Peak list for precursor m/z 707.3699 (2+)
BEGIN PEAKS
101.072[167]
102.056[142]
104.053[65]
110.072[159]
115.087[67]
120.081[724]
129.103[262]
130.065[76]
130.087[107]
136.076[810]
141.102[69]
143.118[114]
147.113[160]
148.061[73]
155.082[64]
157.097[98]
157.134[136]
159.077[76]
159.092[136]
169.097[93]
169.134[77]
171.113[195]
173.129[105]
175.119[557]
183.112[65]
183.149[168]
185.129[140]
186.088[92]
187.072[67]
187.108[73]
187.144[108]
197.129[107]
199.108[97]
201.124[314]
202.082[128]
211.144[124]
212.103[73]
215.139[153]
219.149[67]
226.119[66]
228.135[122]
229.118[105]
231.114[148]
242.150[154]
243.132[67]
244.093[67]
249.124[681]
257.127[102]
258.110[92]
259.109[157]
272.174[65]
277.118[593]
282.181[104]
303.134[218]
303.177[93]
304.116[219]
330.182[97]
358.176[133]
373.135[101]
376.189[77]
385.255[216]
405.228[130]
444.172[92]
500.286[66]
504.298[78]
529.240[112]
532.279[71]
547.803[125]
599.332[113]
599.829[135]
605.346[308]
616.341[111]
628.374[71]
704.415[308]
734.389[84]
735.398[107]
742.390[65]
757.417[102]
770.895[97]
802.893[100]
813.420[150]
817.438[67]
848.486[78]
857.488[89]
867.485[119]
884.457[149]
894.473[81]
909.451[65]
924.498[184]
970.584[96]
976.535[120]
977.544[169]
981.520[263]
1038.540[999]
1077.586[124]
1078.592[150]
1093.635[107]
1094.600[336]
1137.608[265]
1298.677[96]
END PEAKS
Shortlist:
  EFVGGGYVTVMVR, probability 90%
Theoretical neutral mass: 1412.7122 Da
Share of listed intensity explained: 48%
Backbone bonds with an ion: 10 of 12
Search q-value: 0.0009
Observed mass: 1412.725 Da
Order taken from the database: E1-F2, M11-V12
Interpreted peaks:
a1: 102.056
immonium M: 104.053
immonium F: 120.081
internal VG-CO: 129.103
immonium Y: 136.076
internal VG: 157.097
internal VT-CO: 173.129
y1: 175.119
internal VT-H2O: 183.112
internal VT: 201.124
a2: 249.124
b2-H2O: 259.109
b2: 277.118
internal VMV: 330.182
b3-H2O: 358.176
b3: 376.189
y3: 405.228
y4: 504.298
b6-H2O: 529.240
y5: 605.346
y6: 704.415
y7: 867.485
y8: 924.498
y9: 981.520
y10: 1038.540
y11: 1137.608

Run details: Digestion: trypsin. Instrument used: Q Exactive. Fragmentation used: HCD.